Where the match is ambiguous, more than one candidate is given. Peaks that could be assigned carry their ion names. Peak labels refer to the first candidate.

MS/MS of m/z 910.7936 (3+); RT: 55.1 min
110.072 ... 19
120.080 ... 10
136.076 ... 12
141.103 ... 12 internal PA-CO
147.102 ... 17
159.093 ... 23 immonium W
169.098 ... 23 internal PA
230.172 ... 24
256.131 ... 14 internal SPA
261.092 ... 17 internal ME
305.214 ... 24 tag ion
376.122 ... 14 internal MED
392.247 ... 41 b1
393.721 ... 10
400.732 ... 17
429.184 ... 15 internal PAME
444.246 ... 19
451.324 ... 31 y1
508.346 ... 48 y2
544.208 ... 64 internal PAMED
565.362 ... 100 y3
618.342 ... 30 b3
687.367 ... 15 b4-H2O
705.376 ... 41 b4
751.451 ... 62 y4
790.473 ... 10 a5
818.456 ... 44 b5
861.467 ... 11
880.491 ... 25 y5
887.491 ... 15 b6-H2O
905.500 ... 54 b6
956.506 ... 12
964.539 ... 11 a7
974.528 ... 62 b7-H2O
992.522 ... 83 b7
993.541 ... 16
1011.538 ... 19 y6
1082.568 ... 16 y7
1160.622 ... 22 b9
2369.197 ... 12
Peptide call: [TMTpro]-SPESLSSPAMEDLAMEWGGK[TMTpro]
Certainty: high, 99%
Elemental formula: C106[13C]14H190N24[15N]4O39S2 | Theoretical neutral mass: 2729.3537 Da | Error: +1.9 ppm | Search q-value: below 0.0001 | From protein: Microtubule-associated protein 1A (Map1a, Q9QYR6) | Protein positions: 1310-1329 | Taxon: Mus musculus | Order taken from the database: P2-E3, P8-A9, M10-L13

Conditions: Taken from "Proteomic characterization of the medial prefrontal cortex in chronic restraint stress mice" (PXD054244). Biological source: Mus musculus. The sample: material: medial prefrontal cortex. Enzyme used for proteolysis: trypsin. Data were collected on Orbitrap Fusion Lumos.